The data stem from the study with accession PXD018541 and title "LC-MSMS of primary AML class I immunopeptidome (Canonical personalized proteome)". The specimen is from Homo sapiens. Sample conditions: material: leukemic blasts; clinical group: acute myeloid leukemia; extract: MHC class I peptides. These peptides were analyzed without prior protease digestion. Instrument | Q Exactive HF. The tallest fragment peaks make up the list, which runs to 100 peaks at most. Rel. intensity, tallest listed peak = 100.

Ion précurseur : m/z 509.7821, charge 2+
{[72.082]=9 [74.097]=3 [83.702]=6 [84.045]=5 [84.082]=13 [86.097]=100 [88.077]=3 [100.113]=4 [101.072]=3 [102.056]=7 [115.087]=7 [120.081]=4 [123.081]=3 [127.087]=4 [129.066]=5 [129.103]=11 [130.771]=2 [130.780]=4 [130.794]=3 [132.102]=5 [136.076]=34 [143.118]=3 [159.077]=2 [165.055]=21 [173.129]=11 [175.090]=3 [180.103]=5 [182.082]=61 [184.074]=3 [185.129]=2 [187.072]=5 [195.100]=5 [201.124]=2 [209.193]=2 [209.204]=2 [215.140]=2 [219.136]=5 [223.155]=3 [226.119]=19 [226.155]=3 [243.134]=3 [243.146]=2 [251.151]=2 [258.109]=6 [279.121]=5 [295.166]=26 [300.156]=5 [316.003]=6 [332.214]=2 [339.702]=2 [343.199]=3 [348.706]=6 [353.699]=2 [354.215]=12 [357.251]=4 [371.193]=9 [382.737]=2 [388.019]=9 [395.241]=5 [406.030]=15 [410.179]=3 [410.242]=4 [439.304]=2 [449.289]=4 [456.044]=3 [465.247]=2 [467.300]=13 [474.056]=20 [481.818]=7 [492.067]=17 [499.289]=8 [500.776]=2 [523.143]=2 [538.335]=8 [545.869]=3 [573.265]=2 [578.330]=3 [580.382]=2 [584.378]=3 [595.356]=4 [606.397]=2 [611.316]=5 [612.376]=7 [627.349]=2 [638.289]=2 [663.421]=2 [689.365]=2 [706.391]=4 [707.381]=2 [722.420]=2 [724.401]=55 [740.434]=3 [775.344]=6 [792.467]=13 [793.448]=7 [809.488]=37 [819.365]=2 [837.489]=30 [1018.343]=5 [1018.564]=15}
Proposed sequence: PQKIAGELY - confident, 99%
Modified residues: none
Monoisotopic mass: 1017.5495 Da
Mass error: +0.1 ppm
Bond coverage: 7 of 8
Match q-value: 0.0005
Order not fixed by the main ion series: P1-Q2
Fragment assignments:
182.082 → y1+ +Y
295.166 → y2+ +L
793.448 → y7+
226.119 → b2+ +PQ
354.215 → b3+ +K
467.300 → b4+ +I
538.335 → b5+ +A
595.356 → b6+ +G
724.401 → b7+ +E
837.489 → b8+ +L
449.289 → b4-H2O+
578.330 → b6-NH3+
706.391 → b7-H2O+
707.381 → b7-NH3+
353.699 → b7-H2O++
410.242 → b8-H2O++
439.304 → a4+
809.488 → a8+
500.776 → precursor-H2O++
1018.564 → precursor+
129.066 → internal-AG
159.077 → internal-GE-CO
185.129 → internal-IA
187.072 → internal-GE
215.140 → internal-EL-CO
243.134 → internal-EL
258.109 → internal-AGE
300.156 → internal-GEL
371.193 → internal-IAGE
84.045 → E-H2O immonium
84.082 → K-NH3 immonium
86.097 → L/I immonium
101.072 → Q immonium
102.056 → E immonium
136.076 → Y immonium